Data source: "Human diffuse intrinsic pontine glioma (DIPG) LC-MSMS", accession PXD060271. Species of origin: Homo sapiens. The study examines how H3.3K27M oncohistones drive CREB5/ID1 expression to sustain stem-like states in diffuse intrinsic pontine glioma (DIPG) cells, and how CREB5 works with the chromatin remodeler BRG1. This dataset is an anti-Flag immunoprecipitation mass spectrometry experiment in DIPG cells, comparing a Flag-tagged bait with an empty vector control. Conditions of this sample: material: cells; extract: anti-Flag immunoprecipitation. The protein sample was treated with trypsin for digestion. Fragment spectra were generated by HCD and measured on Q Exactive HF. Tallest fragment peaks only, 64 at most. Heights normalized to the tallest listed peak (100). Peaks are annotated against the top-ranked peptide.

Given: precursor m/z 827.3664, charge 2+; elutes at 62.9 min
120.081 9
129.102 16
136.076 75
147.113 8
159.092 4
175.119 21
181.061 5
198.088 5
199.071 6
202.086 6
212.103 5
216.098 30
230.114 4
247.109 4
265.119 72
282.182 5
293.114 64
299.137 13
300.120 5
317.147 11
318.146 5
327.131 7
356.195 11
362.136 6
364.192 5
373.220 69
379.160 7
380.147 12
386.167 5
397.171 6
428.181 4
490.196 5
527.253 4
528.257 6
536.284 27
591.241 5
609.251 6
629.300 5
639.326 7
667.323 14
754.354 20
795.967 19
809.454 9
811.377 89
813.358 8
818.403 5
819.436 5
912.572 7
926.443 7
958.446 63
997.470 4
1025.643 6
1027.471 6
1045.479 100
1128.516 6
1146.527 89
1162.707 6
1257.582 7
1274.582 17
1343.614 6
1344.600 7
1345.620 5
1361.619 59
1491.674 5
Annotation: y1 +R (175.119) | y3 +PT (373.220) | y4 +Y (536.284) | y5 +M (667.323) | y6 +S (754.354) | y7 +G (811.377) | y8 +F (958.446) | y9 +S (1045.479) | y10 +T (1146.527) | y11 +Q (1274.582) | y12 +S (1361.619) | b2 +YE (293.114) | b3 +S (380.147) | b5 +QT (609.251) | y3-17 (356.195) | y9-18 (1027.471) | y10-18 (1128.516) | y12-18 (1343.614) | y12-17 (1344.600) | b3-18 (362.136) | b4-18 (490.196) | b5-18 (591.241) | a2 (265.119) | internal SQ-18 (198.088) | internal QT-18 (212.103) | internal SQ (216.098) | internal QT (230.114) | internal SQT-18 (299.137) | internal SQT (317.147) | internal SFGS (379.160) | imm F (120.081) | imm Y (136.076)
Ranking:
* YESQTSFGSMYPTR | 0.99
Modified residues: none; Calculated monoisotopic mass: 1652.7141 Da; Precursor mass error: +2.5 ppm; Explained intensity: 82%; Measured neutral mass: 1652.718 Da